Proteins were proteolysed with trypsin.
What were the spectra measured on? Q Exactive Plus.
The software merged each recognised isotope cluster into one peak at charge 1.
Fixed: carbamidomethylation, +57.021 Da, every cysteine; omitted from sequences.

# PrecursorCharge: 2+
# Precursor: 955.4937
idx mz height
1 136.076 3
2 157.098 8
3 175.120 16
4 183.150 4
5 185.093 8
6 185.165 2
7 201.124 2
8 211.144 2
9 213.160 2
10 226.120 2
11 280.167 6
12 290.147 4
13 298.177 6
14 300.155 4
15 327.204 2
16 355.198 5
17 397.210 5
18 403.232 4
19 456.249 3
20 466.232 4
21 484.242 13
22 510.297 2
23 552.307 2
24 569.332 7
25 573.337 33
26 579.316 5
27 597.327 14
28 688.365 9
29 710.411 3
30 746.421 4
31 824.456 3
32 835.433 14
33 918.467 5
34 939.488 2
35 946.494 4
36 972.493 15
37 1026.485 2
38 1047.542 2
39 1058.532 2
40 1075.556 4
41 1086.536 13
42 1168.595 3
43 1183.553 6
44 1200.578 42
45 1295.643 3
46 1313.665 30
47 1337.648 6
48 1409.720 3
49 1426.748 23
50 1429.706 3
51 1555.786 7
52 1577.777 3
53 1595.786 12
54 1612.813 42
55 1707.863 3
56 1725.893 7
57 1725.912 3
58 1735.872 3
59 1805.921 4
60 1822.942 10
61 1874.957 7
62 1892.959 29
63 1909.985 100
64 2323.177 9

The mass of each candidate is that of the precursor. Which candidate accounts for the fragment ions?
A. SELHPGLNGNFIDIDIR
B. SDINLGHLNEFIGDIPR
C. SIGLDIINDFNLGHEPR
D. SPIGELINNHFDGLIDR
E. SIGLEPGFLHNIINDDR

Option D: SPIGELINNHFDGLIDR.

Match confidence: 0.99
Explained peaks:
  175.120 y1+
  290.147 y2+
  403.232 y3+
  573.337 y5+
  688.365 y6+
  835.433 y7+
  972.493 y8+
  1086.536 y9+
  1200.578 y10+
  1313.665 y11+
  1426.748 y12+
  1555.786 y13+
  1612.813 y14+
  1725.893 y15+
  1822.942 y16+
  185.093 b2+
  298.177 b3+
  355.198 b4+
  484.242 b5+
  597.327 b6+
  710.411 b7+
  824.456 b8+
  1075.556 b10+
  1337.648 b12+
  1735.872 b16+
  1183.553 y10-NH3+
  1295.643 y11-H2O+
  1409.720 y12-NH3+
  1595.786 y14-NH3+
  1805.921 y16-NH3+
  280.167 b3-H2O+
  466.232 b5-H2O+
  579.316 b6-H2O+
  1058.532 b10-NH3+
  157.098 a2+
  327.204 a4+
  456.249 a5+
  569.332 a6+
  1707.863 a16+
  946.494 precursor-H2O++
  1909.985 precursor+
  183.150 internal PI-CO
  211.144 internal PI
  300.155 internal IGE
  397.210 internal PIGE
  510.297 internal PIGEL